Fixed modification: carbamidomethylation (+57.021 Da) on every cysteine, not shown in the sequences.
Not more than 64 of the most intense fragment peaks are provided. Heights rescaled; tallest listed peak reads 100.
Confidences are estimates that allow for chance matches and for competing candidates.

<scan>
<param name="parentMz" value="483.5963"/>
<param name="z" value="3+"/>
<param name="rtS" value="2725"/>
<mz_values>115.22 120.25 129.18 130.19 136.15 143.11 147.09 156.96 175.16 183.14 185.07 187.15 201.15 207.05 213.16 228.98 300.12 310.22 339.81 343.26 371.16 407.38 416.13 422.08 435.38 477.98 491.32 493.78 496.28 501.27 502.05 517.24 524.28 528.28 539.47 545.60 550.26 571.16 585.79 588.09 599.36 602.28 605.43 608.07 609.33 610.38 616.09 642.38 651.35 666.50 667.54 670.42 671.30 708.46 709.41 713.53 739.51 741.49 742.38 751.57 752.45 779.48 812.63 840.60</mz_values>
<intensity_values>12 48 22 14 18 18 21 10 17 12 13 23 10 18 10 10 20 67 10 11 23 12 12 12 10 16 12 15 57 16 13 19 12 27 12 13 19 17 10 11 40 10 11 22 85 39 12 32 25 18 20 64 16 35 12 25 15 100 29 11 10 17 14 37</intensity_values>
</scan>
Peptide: LREEAAAVLADYK - 0.99
Modified residues: none
Calculated mass: 1447.7671 Da
Mass error: -0.0 ppm
Intensity explained: 49%
Backbone bonds with an ion: 9 of 12
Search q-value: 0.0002
From protein: ATP synthase subunit b 1 (atpF1, A9VYW7)
Position in protein: 50-62
Labelled peaks:
y1 +K	147.09
y2 +Y	310.22
y3(2+) +D	213.16
y4 +A	496.28
y5 +L	609.33
y6 +V	708.46
y7 +A	779.48
b4	528.28
b5 +A	599.36
b6 +A	670.42
b7 +A	741.49
b8 +V	840.60
y1-18	129.18
imm(Y)	136.15
y5 isotope	610.38
b6 isotope	671.30
y6 isotope	709.41
b7 isotope	742.38

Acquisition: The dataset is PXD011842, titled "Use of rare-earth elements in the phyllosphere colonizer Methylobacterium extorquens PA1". Origin (species): Methylorubrum extorquens PA1. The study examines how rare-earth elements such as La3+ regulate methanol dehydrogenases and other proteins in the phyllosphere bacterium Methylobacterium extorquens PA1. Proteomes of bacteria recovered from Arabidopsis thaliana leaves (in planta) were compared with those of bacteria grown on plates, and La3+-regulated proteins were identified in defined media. Sample details: strain: PA1; material: bacterial cells. Digested with trypsin. Fragmentation: HCD; instrument: Orbitrap Fusion. Expect fragment mass errors of up to 0.5 m/z.